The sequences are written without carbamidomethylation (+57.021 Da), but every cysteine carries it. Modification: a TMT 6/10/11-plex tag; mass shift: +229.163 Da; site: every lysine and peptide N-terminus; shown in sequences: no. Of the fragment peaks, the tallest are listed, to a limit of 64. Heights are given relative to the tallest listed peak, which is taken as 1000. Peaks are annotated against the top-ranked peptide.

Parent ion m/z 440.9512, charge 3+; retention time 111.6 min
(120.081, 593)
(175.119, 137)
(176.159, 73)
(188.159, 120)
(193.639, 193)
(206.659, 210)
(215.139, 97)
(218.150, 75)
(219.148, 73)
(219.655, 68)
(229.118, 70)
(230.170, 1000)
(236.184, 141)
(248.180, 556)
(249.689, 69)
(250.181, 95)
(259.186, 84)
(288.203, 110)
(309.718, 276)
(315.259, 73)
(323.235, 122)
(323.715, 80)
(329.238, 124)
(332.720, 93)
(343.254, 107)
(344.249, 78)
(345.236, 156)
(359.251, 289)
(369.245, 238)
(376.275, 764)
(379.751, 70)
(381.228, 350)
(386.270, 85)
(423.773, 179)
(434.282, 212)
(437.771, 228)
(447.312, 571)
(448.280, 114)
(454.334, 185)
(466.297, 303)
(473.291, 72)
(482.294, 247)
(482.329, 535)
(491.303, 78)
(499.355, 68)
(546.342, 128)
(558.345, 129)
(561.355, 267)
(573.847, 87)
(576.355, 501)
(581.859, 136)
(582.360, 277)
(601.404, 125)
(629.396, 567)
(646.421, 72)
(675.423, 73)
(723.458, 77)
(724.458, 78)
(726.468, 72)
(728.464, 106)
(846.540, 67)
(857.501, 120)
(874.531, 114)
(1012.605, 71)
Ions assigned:
m/z 376.275: y1 +K
m/z 447.312: y2 +A
m/z 576.355: y3 +E
m/z 675.423: y4 +V
m/z 386.270: b1 +R
m/z 193.639: b1 2+
m/z 499.355: b2 +I
m/z 250.181: b2 2+
m/z 646.421: b3 +F
m/z 323.715: b3 2+
m/z 874.531: b5 +VE
m/z 437.771: b5 2+
m/z 473.291: b6 2+ +A
m/z 359.251: y1-NH3
m/z 558.345: y3-H2O
m/z 482.329: b2-NH3
m/z 629.396: b3-NH3
m/z 728.464: b4-NH3
m/z 857.501: b5-NH3
m/z 846.540: a5
m/z 229.118: int(VE)
m/z 120.081: imm(F)
m/z 230.170: intact tag
Peptide candidates: {"RIFVEAK": "99%"}
PTMs: only the fixed ones
Chemical formula: C56[13C]8H107N13[15N]2O14
Precursor mass error: -1.0 ppm
Bond coverage: 6 of 6
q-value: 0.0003
From protein: Mitogen-activated protein kinase kinase kinase 2 (MAP3K2, Q9Y2U5)
Protein positions: 596-602
Measured neutral mass: 1319.832 Da
Order taken from the database: none

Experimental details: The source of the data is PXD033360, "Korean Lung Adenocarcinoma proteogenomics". Sample origin: Homo sapiens. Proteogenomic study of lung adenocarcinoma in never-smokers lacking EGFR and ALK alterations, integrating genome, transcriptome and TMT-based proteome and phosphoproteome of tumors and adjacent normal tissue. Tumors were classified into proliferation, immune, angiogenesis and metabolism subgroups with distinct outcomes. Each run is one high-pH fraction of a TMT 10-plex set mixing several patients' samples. Conditions of this sample: material: lung tissue; clinical group: never-smoker lung adenocarcinoma without EGFR or ALK alteration; extract: tryptic peptides, high-pH reversed-phase fraction, global proteome; fraction: 21. Proteins were subjected to digestion with trypsin. Note that the data were acquired on Q Exactive with HCD fragmentation.